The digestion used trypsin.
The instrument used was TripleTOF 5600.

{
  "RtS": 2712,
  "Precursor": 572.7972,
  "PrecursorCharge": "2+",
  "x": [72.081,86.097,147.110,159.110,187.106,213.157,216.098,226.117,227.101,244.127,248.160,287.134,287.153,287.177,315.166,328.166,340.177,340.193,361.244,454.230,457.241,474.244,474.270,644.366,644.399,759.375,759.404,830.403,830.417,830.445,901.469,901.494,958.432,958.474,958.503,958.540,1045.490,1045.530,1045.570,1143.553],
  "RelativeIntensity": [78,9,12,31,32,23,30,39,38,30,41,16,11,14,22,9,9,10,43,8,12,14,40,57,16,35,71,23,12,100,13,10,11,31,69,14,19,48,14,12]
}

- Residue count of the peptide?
  It has 12 residues.

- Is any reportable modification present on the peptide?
  No, none.

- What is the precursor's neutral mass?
  Neutral mass: 1143.580 Da; formula: (m/z − 1.00728) × 2.

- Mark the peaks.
  72.081 imm. V
147.110 y1
159.110 a2
187.106 b2
216.098 internal-SGA
226.117 b3-18
244.127 b3
287.134 internal-SGAA
315.166 b4
328.166 internal-VNN
457.241 y4-17
474.270 y4
644.366 y6
759.404 y7
830.445 y8
901.469 y9
958.503 y10
1045.530 y11

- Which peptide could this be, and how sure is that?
  VSGAADAVNNVK
Probability: 99%

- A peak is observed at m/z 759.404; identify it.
  The peak at m/z 759.404 comes from y7, that is, the last 7 residues (DAVNNVK), charge 1+.